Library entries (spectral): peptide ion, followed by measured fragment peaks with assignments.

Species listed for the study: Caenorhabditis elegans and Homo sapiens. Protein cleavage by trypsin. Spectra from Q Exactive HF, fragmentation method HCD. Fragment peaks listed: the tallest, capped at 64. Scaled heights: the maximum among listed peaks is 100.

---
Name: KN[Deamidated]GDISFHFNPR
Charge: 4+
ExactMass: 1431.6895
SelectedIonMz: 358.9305
x: [101.072,104.053,110.072,112.087,120.081,123.117,129.102,130.065,130.087,132.081,136.076,141.102,143.094,147.113,158.093,159.091,166.062,169.097,170.060,175.119,199.181,201.123,202.107,207.113,226.119,233.165,242.131,243.149,244.130,244.165,255.145,257.140,259.657,268.108,272.172,285.134,288.083,305.162,316.149,333.191,335.674,341.069,343.208,354.155,369.186,372.166,386.214,398.167,399.146,399.228,409.210,416.178,433.205,435.272,452.725,459.310,516.203,518.311,533.284,546.308,548.357,619.393,656.337,670.343]
rel: [7.6,13.3,99.9,8.3,65.9,13.0,71.9,24.4,21.7,7.5,12.6,40.0,12.1,44.8,10.0,10.6,7.7,36.4,18.4,60.8,7.3,15.7,22.7,46.5,9.3,7.7,7.6,9.9,11.3,12.9,25.1,16.6,8.2,7.6,34.2,32.1,9.8,10.1,9.7,7.7,93.8,10.0,34.1,15.4,10.2,14.1,24.9,9.9,11.3,7.6,14.3,63.0,8.7,19.7,19.1,7.8,18.9,7.4,100.0,11.9,42.1,57.1,7.7,33.7]
ion: [null,null,"Imm-H","Imm-R-NH3","Imm-F",null,null,null,null,null,null,null,null,null,"y1-NH3+",null,null,null,null,"y1+",null,"int IS",null,null,"b2-H2O+",null,null,null,"b2+",null,"y2-NH3+","int FH-CO",null,null,"y2+","int FH","int N[Deamidated]GD",null,"int DIS",null,"y5++",null,null,"int SFH-H2O","y3-NH3+","int SFH","y3+","b4-H2O+",null,null,"y6++","b4+",null,null,"y7++",null,null,null,"y4+",null,null,null,null,"y5+"]
Reliability: 95%

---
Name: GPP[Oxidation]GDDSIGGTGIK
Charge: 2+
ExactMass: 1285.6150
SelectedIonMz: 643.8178
x: [101.071,110.072,120.081,127.087,129.102,130.087,136.076,147.113,155.082,157.097,158.091,169.097,171.075,175.119,179.049,185.164,199.108,202.081,210.059,212.101,226.119,227.102,249.157,257.159,258.143,262.138,263.101,267.113,275.170,278.115,295.112,336.166,341.145,346.149,364.162,366.146,383.154,401.128,431.236,433.202,435.229,463.231,475.284,532.310,537.254,548.226,566.780,579.277,580.271,599.345,615.304,626.295,634.805,635.300,661.315,732.429,824.379,847.441,855.347,923.446,962.479,1019.498,1114.515,1132.548]
rel: [4.9,18.6,15.7,100.0,22.3,14.0,11.0,23.1,48.1,3.7,5.2,3.9,3.6,17.8,10.6,3.5,7.9,4.6,4.2,3.9,4.6,8.7,5.4,4.5,6.8,6.9,4.0,4.1,4.7,5.6,8.7,8.5,3.7,3.9,31.8,10.0,6.4,3.7,29.0,10.8,5.2,13.9,3.9,14.4,11.9,6.3,11.4,4.7,3.4,6.5,9.3,13.3,3.7,4.2,4.2,7.5,13.4,4.4,3.7,7.5,3.8,7.6,5.0,57.2]
ion: [null,null,null,"a2+","y1-H2O+","y1-NH3+",null,"y1+","b2+",null,null,null,"int P[Oxidation]G",null,null,null,null,null,null,null,null,null,null,null,"int SIG",null,null,null,null,null,null,null,null,null,null,null,"int PP[Oxidation]GD","int P[Oxidation]GDD",null,null,null,null,"y5+","y6+",null,null,"y12++",null,null,null,"y13++",null,"prec-H2O++","prec-NH3++",null,"y8+",null,"y9+",null,null,"y10+","y11+",null,"y12+"]
Reliability: 90%